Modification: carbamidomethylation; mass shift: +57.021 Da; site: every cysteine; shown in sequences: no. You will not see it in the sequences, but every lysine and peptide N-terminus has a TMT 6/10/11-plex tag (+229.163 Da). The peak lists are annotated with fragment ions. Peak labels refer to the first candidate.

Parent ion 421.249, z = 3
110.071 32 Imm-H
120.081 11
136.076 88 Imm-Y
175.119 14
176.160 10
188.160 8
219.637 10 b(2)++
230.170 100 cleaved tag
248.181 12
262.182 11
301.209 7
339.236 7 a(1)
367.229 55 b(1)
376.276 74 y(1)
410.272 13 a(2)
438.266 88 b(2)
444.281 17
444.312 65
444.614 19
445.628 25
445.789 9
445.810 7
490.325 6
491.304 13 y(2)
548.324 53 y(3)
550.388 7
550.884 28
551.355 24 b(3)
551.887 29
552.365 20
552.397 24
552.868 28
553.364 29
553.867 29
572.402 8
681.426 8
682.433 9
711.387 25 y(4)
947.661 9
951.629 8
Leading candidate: HALYGDK
Estimated confidence: 99%
PTMs: only the fixed ones | Elemental formula: C52[13C]8H94N12[15N]2O15 | Calculated mass: 1260.7232 Da | Matched intensity: 56% | Bond coverage: 6 of 6 | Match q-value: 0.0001 | Source protein: Regulation of nuclear pre-mRNA domain-containing protein 1A (RGD1307374_predicted, A6J2K6) | Residues: 232-238 | Taxon: Rattus norvegicus | Measured neutral mass: 1260.725 Da

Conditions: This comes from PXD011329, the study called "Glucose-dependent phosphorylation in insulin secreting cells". Derived from Rattus norvegicus. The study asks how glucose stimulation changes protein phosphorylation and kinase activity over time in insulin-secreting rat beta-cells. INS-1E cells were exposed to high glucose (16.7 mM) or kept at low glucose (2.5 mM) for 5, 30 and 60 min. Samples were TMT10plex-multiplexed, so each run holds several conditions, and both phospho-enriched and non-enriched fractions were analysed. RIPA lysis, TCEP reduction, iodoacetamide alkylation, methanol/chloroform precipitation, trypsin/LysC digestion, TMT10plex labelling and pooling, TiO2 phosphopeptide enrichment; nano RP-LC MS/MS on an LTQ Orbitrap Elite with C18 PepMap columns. Sample details: strain: INS-1E; material: cell lysate; medium: Krebs-Ringer bicarbonate HEPES buffer; multiplexed conditions: high glucose 16.7 mM and low glucose 2.5 mM at 5, 30 and 60 min. Digestion was done with trypsin. Measurements were performed with LTQ Orbitrap Elite as the instrument.